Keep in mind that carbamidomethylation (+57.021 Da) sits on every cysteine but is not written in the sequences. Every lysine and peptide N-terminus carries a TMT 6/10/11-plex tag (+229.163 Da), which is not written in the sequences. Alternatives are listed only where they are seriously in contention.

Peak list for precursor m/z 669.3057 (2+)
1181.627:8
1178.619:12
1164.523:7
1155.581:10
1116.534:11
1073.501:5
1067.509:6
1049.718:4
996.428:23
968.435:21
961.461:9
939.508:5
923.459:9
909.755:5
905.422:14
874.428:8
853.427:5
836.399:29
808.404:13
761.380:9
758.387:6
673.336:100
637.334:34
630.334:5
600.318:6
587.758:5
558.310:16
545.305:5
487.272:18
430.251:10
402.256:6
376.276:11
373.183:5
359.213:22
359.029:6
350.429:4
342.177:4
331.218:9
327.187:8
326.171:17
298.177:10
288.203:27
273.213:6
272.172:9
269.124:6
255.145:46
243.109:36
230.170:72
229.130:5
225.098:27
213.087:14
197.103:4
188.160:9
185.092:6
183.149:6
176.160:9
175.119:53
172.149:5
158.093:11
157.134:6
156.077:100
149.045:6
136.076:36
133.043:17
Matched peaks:
* 156.08 = y1 +H
* 243.11 = y2 +S
* 342.18 = y3 +V
* 359.21 = b1 +E
* 487.27 = b2 +Q
* 558.31 = b3 +A
* 673.34 = b4 +D
* 836.40 = b5 +Y
* 996.43 = b6 +C
* 225.10 = y2-H2O
* 1164.52 = b8-H2O
* 331.22 = a1
* 808.40 = a5
* 968.44 = a6
* 133.04 = imm(C(cam))
* 136.08 = imm(Y)
* 230.17 = whole tag
Rank 1: EQADYCVSH
Assignment confidence: firm
Alternatives: -
Modified residues: only the fixed ones
Monoisotopic mass: 1336.5921 Da
Error: +3.6 ppm
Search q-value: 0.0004
Neutral mass: 1336.597 Da
Termini: one end was not made by the enzyme
Stretches of unproven order: none

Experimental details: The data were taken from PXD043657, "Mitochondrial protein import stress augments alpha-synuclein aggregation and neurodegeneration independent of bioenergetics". Sampled organism(s): Mus musculus. Sample conditions: material: spinal cord, Triton X-100 insoluble fraction; extract: 0.5% Triton X-100 insoluble fraction. Digestion was done with trypsin. Instrument | Orbitrap Fusion Lumos.